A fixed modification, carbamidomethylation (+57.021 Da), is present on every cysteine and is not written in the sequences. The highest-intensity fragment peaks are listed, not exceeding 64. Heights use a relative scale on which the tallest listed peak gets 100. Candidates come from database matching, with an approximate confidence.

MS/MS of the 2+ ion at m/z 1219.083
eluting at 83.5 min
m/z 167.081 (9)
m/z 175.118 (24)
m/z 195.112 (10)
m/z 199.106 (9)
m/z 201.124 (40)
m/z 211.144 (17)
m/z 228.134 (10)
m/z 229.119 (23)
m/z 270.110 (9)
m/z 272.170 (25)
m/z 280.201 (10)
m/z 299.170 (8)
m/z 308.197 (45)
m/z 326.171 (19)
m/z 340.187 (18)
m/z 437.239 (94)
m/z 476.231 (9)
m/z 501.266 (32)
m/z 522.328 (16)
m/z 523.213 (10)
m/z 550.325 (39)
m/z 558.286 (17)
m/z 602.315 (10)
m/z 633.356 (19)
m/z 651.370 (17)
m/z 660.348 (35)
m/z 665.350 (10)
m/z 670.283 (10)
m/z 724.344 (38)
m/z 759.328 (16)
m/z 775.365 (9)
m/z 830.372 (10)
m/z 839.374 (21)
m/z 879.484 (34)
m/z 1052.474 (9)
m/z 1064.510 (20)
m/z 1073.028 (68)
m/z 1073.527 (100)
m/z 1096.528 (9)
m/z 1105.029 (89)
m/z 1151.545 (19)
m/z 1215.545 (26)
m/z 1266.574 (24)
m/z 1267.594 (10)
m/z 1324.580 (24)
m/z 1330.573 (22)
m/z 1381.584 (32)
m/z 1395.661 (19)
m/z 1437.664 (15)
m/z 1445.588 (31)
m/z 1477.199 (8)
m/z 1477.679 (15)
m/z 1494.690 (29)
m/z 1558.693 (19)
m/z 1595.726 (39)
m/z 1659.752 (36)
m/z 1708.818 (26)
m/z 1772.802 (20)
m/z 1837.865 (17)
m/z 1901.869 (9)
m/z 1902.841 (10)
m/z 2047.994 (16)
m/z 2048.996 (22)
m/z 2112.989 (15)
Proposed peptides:
  DLPPIELTLDDYNVDFTGM(+15.99)PR (very high)
Mods: oxidation on M19
Elemental formula: C108H165N25O37S
Theoretical neutral mass: 2436.1519 Da
Share of listed intensity explained: 74%
Bonds covered: 15 of 20
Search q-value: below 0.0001
Source protein: Uncharacterized protein (PTTT1_LOCUS16745, A0A8J9SJL1)
Order not fixed by the main ion series: D1-L2, P4-I5, N13-V14, F16-T17, G18-M19
Ions assigned: [(175.12, "y1"), (201.12, "a2"), (229.12, "b2"), (272.17, "y2"), (308.20, "internal LPP"), (326.17, "b3"), (340.19, "internal PIE"), (437.24, "internal PPIE"), (476.23, "y4"), (550.33, "internal PPIEL"), (651.37, "internal PPIELT"), (660.35, "y6-CH4SO"), (665.35, "b6"), (724.34, "y6"), (830.37, "y14++"), (839.37, "y7"), (879.48, "b8"), (1052.47, "y9"), (1073.03, "y19-CH4SO++"), (1073.53, "y19-CH4SO++ isotope"), (1096.53, "y19-NH3++"), (1105.03, "y19++"), (1151.55, "y10-CH4SO"), (1215.55, "y10"), (1266.57, "y11-CH4SO"), (1330.57, "y11"), (1445.59, "y12"), (1494.69, "y13-CH4SO"), (1558.69, "y13"), (1595.73, "y14-CH4SO"), (1659.75, "y14"), (1708.82, "y15-CH4SO"), (1772.80, "y15"), (1837.87, "y16-CH4SO"), (1901.87, "y16"), (2047.99, "y18-CH4SO"), (2049.00, "y18-CH4SO isotope")]

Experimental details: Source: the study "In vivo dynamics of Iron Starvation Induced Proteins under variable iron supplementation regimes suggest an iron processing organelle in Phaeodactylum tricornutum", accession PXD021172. Source organism: Phaeodactylum tricornutum. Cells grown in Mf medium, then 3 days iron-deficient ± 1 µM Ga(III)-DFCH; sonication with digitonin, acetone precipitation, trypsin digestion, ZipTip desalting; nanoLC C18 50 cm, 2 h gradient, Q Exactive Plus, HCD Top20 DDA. The sample: material: cells. Digestion of the proteins employed trypsin. Acquired on Q Exactive Plus.